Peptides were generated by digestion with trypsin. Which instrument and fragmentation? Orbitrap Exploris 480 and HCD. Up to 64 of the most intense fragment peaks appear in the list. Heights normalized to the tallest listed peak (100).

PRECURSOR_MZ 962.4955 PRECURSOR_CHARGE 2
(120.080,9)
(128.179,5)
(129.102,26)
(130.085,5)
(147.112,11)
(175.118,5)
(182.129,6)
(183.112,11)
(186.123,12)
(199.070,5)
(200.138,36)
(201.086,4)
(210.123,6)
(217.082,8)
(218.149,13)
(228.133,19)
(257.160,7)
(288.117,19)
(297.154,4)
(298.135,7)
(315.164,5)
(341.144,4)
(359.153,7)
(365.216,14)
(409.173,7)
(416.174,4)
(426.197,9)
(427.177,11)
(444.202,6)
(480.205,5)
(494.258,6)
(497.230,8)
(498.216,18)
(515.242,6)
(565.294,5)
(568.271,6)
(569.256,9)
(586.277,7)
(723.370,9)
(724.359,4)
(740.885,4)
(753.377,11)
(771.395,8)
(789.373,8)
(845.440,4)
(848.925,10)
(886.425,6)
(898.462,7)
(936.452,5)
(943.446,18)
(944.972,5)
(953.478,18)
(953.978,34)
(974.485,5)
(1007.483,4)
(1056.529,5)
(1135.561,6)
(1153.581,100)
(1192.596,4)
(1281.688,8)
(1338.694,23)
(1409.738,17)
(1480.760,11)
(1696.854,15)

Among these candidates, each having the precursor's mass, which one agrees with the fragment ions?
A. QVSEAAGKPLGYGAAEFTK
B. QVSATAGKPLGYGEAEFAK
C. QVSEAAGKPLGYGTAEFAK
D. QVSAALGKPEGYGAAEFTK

C - QVSEAAGKPLGYGTAEFAK.

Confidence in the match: confident
Explained peaks:
1153.581  y11
200.138  a2
953.978  p-NH3²⁺
129.102  y1-H2O
1338.694  y13
288.117  internal SEA
228.133  b2
498.216  b5-NH3
943.446  y9
953.478  p-H2O²⁺
1409.738  y14
1696.854  y17
365.216  y3
218.149  y2
186.123  internal GK
1480.760  y15
753.377  b8-H2O
427.177  b4-NH3
147.112  y1
848.925  y17²⁺
723.370  y7
426.197  b4-H2O
120.080  immonium F
569.256  b6-NH3
497.230  b5-H2O
217.082  internal SE
771.395  b8
359.153  internal SEAA
257.160  internal AGK
298.135  b3-NH3
586.277  b6
898.462  y18²⁺
494.258  y4
444.202  b4
568.271  b6-H2O
515.242  b5
886.425  y8
1135.561  y11-H2O
210.123  b2-H2O
565.294  y5
1056.529  y10
130.085  y1-NH3
199.070  internal SE-H2O
315.164  b3
740.885  y15²⁺
297.154  b3-H2O
201.086  internal EA